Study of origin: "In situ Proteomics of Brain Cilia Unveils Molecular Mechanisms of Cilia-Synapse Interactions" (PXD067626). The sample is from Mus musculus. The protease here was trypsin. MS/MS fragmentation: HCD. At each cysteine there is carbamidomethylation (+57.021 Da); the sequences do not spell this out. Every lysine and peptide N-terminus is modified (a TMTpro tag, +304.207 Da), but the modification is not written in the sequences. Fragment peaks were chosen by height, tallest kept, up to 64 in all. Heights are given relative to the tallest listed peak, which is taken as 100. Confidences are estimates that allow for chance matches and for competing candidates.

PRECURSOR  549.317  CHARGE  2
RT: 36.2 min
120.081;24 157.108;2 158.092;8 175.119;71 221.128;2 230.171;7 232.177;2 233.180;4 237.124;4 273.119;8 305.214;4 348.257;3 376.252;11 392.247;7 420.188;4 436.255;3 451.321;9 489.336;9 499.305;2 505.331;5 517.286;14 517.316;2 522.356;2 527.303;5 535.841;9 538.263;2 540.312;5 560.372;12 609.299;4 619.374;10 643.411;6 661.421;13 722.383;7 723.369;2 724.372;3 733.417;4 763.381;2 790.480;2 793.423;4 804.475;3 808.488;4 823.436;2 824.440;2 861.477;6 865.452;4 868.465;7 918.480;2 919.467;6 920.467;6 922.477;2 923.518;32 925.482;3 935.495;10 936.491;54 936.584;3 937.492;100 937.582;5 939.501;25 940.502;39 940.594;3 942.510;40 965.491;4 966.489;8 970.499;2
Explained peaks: 175.12 y1 | 538.26 y4 | 609.30 y5 | 722.38 y6 | 376.25 b1 | 489.34 b2 | 560.37 b3 | 661.42 b4 | 808.49 b5 | 923.52 b6 | 157.11 y1-H2O | 158.09 y1-NH3 | 273.12 y2-NH3 | 420.19 y3-NH3 | 643.41 b4-H2O | 790.48 b5-H2O | 348.26 a1 | 540.31 parent-H2O^2 | 120.08 immonium F | 305.21 intact tag
Peptide matches:
#1 ALATFDR | 99%
PTMs: only the fixed ones | Molecular formula: C43[13C]7H81N11[15N]2O14 | Calculated mass: 1096.6201 Da | Bond coverage: 6 of 6 | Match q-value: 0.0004 | Protein's organism: Mus musculus | Measured neutral mass: 1096.619 Da